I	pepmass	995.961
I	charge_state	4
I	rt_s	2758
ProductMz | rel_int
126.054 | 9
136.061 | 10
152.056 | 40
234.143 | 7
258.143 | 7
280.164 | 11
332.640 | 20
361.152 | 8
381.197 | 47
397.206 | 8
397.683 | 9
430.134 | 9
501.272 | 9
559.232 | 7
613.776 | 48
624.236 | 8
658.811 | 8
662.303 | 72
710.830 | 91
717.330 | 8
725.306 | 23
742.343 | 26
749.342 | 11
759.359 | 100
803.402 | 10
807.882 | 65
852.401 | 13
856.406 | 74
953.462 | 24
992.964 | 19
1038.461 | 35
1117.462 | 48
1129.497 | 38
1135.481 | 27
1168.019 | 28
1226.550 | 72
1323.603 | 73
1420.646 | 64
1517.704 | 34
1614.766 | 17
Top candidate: SEATAGRS[Phospho]PPTPTVTLGPDC[Carbamidomethyl]PPPPPPPPPNNNNNNNSK
Probability correct: 55%
Alternatives: S[Phospho]EATAGRSPPTPTVTLGPDC[Carbamidomethyl]PPPPPPPPPNNNNNNNSK (prob. 20%); SEAT[Phospho]AGRSPPTPTVTLGPDC[Carbamidomethyl]PPPPPPPPPNNNNNNNSK (prob. 15%)
Protein: Isoform 4 of Retrotransposon-derived protein PEG10 (PEG10, Q86TG7-4)
Species: Homo sapiens
Measured neutral mass: 3979.815 Da
Peak annotations (best match):
y2	234.143
int PTPT	397.206
int GPDC[Carbamidomethyl]	430.134
b11-H2O²⁺	559.232
y11²⁺	613.776
y12²⁺	662.303
y13²⁺	710.830
b8-H3PO4	742.343
y14²⁺	759.359
b17-H3PO4²⁺	803.402
y15²⁺	807.882
b17²⁺	852.401
y16²⁺	856.406
y18²⁺	953.462
b20²⁺	1038.461
b11-H2O	1117.462
y10	1129.497
b11	1135.481
y22²⁺	1168.019
y11	1226.550
y12	1323.603
y13	1420.646
y14	1517.704
y15	1614.766

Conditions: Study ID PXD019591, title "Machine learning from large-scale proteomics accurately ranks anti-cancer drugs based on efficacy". Sample from Homo sapiens. Recorded for this sample: material: cancer cell line. The peptides result from digestion with trypsin. Instrument = Q Exactive Plus.